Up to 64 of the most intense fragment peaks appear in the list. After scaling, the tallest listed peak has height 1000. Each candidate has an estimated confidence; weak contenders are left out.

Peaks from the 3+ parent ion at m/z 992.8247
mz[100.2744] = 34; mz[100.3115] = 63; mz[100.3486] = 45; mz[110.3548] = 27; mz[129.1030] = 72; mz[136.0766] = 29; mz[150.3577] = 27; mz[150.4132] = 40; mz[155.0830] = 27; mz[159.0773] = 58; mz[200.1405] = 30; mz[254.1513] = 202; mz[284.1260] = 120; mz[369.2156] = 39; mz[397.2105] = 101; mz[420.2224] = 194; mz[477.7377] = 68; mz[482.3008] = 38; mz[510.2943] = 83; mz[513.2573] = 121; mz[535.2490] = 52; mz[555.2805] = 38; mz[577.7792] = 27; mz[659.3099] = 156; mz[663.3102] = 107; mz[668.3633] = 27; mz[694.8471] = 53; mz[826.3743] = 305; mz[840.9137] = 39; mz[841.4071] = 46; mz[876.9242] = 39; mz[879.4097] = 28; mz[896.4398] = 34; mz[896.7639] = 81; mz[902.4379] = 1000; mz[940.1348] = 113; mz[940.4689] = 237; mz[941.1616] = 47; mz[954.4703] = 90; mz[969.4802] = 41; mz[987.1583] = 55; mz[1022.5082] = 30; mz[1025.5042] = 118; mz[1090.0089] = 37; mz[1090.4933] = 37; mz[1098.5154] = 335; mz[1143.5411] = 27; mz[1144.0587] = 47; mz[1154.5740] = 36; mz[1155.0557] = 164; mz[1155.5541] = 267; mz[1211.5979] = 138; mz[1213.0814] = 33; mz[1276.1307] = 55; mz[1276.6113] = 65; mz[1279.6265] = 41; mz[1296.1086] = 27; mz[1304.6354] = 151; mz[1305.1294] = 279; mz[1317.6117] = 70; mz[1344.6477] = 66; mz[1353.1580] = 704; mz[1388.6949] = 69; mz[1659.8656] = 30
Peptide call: ASLPGEILPAREFYDYEAKYQDSASR
Est. probability: 99%
Mods: none; Precursor mass error: +7.4 ppm; Intensity explained: 84%; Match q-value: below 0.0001; Taxon: Acididesulfobacillus acetoxydans; Measured neutral mass: 2975.452 Da; Residues the ladder does not order: A1-S2, P9-D15, S23-R26
Labelled peaks: 136.0766 (immonium Y); 155.0830 (int(PG)); 159.0773 (b2); 200.1405 (int(AK)); 254.1513 (b3-H2O); 284.1260 (int(PGE)); 369.2156 (b4); 397.2105 (int(LPGE)); 420.2224 (y4); 477.7377 (y8²⁺); 510.2943 (int(PGEIL)); 513.2573 (y9²⁺); 535.2490 (y5); 555.2805 (b6); 577.7792 (y10²⁺); 659.3099 (y11²⁺); 663.3102 (y6); 668.3633 (b7); 826.3743 (y7); 902.4379 (y23³⁺); 940.1348 (y24³⁺); 940.4689 (y24³⁺ M+1); 954.4703 (y8); 987.1583 (parent-NH3³⁺); 1025.5042 (y9); 1090.0089 (y18-NH3²⁺); 1098.5154 (y18²⁺); 1155.0557 (y19²⁺); 1155.5541 (y19²⁺ M+1); 1211.5979 (y20²⁺); 1213.0814 (b21-NH3²⁺); 1276.1307 (y21²⁺); 1296.1086 (y22-NH3²⁺); 1304.6354 (y22²⁺); 1305.1294 (y22²⁺ M+1); 1317.6117 (y11); 1344.6477 (y23-NH3²⁺); 1353.1580 (y23²⁺); 1659.8656 (b15)

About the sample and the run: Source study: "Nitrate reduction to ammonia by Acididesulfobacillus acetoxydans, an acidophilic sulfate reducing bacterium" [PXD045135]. Source species: Acididesulfobacillus acetoxydans. Proteins were digested with trypsin. The spectra come from Orbitrap Exploris 480, and fragmentation was by HCD.